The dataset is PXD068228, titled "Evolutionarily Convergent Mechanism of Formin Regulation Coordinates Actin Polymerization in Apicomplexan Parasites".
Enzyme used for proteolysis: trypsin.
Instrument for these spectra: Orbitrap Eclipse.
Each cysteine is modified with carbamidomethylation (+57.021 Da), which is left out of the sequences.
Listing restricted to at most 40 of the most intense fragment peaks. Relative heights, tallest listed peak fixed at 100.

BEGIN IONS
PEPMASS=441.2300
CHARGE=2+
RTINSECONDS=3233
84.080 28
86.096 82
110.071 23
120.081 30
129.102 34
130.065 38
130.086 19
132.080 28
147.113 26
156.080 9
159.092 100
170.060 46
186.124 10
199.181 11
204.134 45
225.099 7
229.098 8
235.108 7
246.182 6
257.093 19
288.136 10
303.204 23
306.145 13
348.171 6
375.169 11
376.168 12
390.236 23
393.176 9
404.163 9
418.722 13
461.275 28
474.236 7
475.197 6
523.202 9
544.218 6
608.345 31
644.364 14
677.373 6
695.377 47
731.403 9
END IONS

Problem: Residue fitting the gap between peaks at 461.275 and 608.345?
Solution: It works out to 147.070, which fits phenylalanine (F) (residue mass 147.068).

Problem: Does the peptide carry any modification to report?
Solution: None to report.

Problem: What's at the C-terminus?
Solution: Lysine, symbol K.

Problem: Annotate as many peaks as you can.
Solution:
147.113,y1 +K
204.134,y2 +G
303.204,y3 +V
390.236,y4 +S
461.275,y5 +A
608.345,y6 +F
695.377,y7 +S
129.102,y1-H2O
130.086,y1-NH3
186.124,y2-H2O
677.373,y7-H2O
235.108,SF internal
288.136,SFA-H2O internal
306.145,SFA internal
393.176,SFAS internal
84.080,immonium K-NH3
120.081,immonium F
159.092,immonium W

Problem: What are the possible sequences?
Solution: WSFASVGK (high)

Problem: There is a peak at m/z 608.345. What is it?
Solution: m/z 608.345 corresponds to y6, i.e. the last 6 residues (FASVGK), charge 1+.

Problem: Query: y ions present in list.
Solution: y1, y2, y3, y4, y5, y6 and y7.

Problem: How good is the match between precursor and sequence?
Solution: m/z calculated: 441.2294. Resulting error: +1.3 ppm.

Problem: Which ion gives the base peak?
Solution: The ion immonium W gives the peak at m/z 159.092; it corresponds to the immonium ion of tryptophan.